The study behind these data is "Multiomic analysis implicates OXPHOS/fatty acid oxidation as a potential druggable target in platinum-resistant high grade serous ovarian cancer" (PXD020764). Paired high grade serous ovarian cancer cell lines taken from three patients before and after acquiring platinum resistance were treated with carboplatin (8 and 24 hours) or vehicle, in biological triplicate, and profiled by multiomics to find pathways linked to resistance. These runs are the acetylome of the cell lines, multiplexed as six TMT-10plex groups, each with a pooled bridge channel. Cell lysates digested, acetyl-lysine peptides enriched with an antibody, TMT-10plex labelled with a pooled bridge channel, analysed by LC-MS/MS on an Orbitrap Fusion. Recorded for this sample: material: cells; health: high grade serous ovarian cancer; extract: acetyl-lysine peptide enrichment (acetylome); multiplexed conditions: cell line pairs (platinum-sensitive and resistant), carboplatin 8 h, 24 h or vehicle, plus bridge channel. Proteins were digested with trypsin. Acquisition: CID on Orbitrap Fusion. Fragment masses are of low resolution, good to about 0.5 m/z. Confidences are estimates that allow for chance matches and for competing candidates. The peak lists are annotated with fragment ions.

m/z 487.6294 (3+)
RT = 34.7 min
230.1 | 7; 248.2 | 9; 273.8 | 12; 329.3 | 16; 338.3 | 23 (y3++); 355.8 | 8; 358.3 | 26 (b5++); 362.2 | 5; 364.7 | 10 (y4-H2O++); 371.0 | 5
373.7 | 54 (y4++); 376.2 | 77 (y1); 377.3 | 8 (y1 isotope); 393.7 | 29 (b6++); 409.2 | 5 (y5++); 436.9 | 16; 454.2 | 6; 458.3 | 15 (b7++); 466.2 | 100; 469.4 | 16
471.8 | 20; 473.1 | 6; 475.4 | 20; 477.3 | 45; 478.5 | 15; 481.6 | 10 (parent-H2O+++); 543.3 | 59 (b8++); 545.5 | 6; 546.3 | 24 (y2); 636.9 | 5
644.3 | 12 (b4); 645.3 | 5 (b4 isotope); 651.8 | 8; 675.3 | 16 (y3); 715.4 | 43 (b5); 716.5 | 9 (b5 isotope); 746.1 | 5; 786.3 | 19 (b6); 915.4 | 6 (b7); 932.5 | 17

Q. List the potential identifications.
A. [+229.1629]-TVDVAAEK[+42.0106]K[+229.1629]
Assignment confidence: 0.99
Alternatives: none

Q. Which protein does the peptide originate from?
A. SAP domain-containing ribonucleoprotein (SARNP, P82979), residues 81 to 89.

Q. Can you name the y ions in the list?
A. y1, y2, y3, y4 and y5.

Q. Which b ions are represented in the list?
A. b4, b5, b6, b7 and b8.

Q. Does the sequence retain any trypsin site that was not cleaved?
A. The peptide contains none.